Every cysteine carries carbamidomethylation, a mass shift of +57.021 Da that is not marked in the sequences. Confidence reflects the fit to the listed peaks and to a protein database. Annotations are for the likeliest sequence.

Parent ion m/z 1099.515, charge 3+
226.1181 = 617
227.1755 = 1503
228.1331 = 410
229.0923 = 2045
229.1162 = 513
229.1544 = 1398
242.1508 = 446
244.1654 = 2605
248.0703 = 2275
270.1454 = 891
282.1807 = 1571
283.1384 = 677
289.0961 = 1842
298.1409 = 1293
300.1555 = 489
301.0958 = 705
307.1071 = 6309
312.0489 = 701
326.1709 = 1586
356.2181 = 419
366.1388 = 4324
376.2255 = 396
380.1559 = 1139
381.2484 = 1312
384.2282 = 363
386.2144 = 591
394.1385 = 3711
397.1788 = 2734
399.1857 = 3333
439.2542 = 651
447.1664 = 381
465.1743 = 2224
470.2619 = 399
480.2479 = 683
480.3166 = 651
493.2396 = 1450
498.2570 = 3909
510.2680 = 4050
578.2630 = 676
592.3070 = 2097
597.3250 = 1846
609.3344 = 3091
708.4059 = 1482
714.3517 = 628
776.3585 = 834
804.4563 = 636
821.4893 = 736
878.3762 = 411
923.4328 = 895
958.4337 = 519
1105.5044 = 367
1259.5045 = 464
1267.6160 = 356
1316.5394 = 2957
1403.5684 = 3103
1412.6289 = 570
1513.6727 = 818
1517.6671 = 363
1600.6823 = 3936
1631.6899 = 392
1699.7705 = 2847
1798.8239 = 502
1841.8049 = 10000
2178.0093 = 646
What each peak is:
| m/z | ion |
|---|---|
| 307.1071 | y2 |
| 510.2680 | b5 |
| 394.1385 | y3 |
| 609.3344 | b6 |
| 397.1788 | b4 |
| 465.1743 | y4 |
| 592.3070 | b6-NH3 |
| 229.0923 | b2 |
| 289.0961 | y2-H2O |
| 282.1807 | internal PAI |
| 708.4059 | b7 |
| 493.2396 | b5-NH3 |
| 381.2484 | internal PAIV |
| 380.1559 | b4-NH3 |
| 821.4893 | b8 |
| 283.1384 | internal NPA |
| 578.2630 | y5 |
| 480.3166 | internal PAIVV |
| 804.4563 | b8-NH3 |
| 447.1664 | y4-H2O |
First choice: NNPAIVVIGNNGQINYDHQNDGATQALASCQ
Est. probability: 90%
Mods: only the fixed ones
Share of listed intensity explained: 38%
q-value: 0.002
From protein: Protein ERGIC-53 (Lman1, Q9D0F3)
Species: Mus musculus
Precursor neutral mass: 3295.523 Da
Termini: one end was not made by the enzyme

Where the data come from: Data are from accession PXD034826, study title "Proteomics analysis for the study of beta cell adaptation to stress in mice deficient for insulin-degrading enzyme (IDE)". The sample under study is from Mus musculus. Sample conditions: strain: NOD; material: pancreatic islets. The enzyme used for digestion was trypsin. Acquisition instrument: timsTOF. Where isotope peaks gave a fragment's charge, it was converted to its singly charged m/z.